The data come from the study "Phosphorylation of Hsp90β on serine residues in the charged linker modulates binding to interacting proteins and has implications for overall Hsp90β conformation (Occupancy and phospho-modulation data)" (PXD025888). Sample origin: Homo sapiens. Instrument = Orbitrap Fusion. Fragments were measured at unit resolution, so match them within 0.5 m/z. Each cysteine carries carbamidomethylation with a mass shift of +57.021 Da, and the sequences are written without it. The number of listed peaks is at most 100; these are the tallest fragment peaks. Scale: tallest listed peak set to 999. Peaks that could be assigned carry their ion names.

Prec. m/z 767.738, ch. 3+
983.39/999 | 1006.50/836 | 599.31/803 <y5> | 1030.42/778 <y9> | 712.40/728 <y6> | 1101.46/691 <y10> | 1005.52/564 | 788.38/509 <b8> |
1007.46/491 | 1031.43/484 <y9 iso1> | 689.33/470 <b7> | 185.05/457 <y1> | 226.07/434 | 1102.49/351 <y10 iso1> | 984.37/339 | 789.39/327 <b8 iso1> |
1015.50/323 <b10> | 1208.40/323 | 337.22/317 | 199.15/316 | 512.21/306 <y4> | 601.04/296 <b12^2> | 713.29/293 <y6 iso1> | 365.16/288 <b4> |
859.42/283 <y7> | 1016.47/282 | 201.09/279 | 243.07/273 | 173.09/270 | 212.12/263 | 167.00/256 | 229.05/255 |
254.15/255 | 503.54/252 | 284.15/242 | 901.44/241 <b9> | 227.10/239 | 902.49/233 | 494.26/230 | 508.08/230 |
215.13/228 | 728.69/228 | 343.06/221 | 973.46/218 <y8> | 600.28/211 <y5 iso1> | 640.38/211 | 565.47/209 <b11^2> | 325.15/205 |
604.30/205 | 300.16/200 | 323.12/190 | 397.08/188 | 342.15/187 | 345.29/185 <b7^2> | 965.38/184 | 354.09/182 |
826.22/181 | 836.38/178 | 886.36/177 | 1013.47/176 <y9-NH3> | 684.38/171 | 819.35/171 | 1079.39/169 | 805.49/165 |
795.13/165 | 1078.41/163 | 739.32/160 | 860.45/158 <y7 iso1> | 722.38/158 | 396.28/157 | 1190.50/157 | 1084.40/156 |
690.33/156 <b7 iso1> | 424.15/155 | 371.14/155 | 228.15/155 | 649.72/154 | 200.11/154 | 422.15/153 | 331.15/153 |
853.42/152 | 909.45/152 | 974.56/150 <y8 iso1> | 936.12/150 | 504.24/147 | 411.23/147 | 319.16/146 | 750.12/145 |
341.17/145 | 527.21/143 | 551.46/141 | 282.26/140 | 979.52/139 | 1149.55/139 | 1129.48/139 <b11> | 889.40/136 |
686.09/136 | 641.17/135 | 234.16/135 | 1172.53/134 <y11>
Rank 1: VAGHPNIVINNAAGNFISPTER(+10) [99%]
Modified residues: a heavy SILAC label on R22 | Formula: C94[13C]6H159N27[15N]4O31 | Protein: 2,4-dienoyl-CoA reductase [(3E)-enoyl-CoA-producing], mitochondrial (DECR1, Q16698) | Observed mass: 2300.192 Da | Order not fixed by the main ion series: V1-H4, P5-I7, P19-E21